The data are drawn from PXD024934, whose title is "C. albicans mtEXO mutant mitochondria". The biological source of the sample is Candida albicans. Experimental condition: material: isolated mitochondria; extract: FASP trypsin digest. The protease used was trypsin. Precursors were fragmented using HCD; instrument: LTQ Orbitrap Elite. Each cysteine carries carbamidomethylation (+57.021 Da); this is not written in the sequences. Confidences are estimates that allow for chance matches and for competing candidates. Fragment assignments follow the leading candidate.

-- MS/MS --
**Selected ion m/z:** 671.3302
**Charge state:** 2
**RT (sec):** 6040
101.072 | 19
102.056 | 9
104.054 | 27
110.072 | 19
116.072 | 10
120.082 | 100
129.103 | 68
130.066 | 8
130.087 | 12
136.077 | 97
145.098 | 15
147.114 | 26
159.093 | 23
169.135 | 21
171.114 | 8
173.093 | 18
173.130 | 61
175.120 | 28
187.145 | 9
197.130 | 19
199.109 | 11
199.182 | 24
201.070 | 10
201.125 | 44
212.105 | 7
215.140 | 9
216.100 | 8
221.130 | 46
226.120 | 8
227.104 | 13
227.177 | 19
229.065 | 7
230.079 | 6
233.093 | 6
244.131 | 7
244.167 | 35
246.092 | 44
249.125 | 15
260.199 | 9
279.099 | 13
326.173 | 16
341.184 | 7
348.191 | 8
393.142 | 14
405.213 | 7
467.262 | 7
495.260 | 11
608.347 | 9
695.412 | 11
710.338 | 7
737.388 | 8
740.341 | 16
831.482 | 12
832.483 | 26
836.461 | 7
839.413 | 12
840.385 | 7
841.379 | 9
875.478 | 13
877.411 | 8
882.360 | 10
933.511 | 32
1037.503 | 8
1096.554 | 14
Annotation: 102.06 (immonium E), 104.05 (immonium M), 120.08 (immonium F), 129.10 (y1-H2O), 130.09 (y1-NH3), 136.08 (immonium Y), 147.11 (y1), 229.07 (b2-NH3), 246.09 (b2), 326.17 (int. PVE), 348.19 (y4), 467.26 (y9(2+)), 495.26 (y5), 608.35 (y6), 737.39 (y7), 836.46 (y8), 933.51 (y9)
Candidate sequences:
1. MNYPVEIFGGSK | 0.99
PTMs: none
Formula: C61H92N14O18S
Monoisotopic mass: 1340.6435 Da
Precursor error: +1.8 ppm
Share of listed intensity explained: 40%
Bonds covered: 8 of 11
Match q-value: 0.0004
Protein match: Aminophospholipid translocase regulatory protein (CDC50, A0A1D8PQ78)
Position in protein: 318-329
Species: Candida albicans
Order taken from the database: M1-N2, G9-S11